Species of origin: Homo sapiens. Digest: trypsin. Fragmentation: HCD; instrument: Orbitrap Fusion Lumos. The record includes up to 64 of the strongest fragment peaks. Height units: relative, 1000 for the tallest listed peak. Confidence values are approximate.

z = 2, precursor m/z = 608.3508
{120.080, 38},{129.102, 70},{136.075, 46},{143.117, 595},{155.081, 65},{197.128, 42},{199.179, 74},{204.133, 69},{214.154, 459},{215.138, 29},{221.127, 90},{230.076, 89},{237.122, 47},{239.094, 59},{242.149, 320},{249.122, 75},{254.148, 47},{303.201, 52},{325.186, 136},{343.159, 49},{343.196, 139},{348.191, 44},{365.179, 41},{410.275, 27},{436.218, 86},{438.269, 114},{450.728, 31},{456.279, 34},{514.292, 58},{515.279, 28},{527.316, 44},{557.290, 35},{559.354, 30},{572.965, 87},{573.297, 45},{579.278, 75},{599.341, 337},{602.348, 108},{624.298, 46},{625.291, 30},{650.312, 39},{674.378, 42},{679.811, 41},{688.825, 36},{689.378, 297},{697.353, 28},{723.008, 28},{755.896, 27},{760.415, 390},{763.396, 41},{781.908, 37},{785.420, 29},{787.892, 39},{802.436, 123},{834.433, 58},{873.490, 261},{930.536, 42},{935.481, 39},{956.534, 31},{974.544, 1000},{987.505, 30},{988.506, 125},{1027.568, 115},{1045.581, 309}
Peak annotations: 204.133 is y2 +GK, 303.201 is y3 +V, 602.348 is y6 +GLE, 689.378 is y7 +S, 760.415 is y8 +A, 974.544 is y10 +TL, 1045.581 is y11 +A, 242.149 is b2 +[Carbamidomethyl]-IA, 343.196 is b3 +T, 456.279 is b4 +L, 527.316 is b5 +A, 129.102 is y1-H2O, 956.534 is y10-H2O, 1027.568 is y11-H2O, 514.292 is y11-H2O^2, 325.186 is b3-H2O, 438.269 is b4-H2O, 143.117 is a1, 214.154 is a2, 599.341 is prec-H2O^2, 197.128 is int. TL-H2O, 215.138 is int. TL
Interpretation: [Carbamidomethyl]-IATLASGLEVGK
Match confidence: more likely than not
Neutral mass: 1214.687 Da